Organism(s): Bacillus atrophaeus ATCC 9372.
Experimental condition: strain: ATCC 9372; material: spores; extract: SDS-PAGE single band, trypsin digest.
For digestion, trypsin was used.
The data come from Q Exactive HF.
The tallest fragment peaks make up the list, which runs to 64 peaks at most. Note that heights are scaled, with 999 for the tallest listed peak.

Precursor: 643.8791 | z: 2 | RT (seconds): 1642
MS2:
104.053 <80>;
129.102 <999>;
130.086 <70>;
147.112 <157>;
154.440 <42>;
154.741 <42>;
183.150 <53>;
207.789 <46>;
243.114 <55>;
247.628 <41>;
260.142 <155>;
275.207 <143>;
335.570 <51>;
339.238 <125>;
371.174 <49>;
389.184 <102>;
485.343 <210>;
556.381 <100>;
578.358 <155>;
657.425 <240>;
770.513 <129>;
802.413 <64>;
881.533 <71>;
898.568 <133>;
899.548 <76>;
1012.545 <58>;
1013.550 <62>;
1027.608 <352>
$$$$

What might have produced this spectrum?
{"MKEQITAPIKK": "firm, 99%"}

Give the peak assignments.
147.112 y(1)
275.207 y(2)
485.343 y(4)
556.381 y(5)
657.425 y(6)
770.513 y(7)
898.568 y(8)
1027.608 y(9)
578.358 y(10)++
260.142 b(2)
389.184 b(3)
802.413 b(7)
1012.545 b(9)
129.102 y(1)-H2O
130.086 y(1)-NH3
243.114 b(2)-NH3
371.174 b(3)-H2O
339.238 internal-PIK
104.053 imm(M)
1013.550 b(9) isotope

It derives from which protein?
serine-type D-Ala-D-Ala carboxypeptidase (BATR1942_10020, A0ABM5LYH5), residues 332 to 342.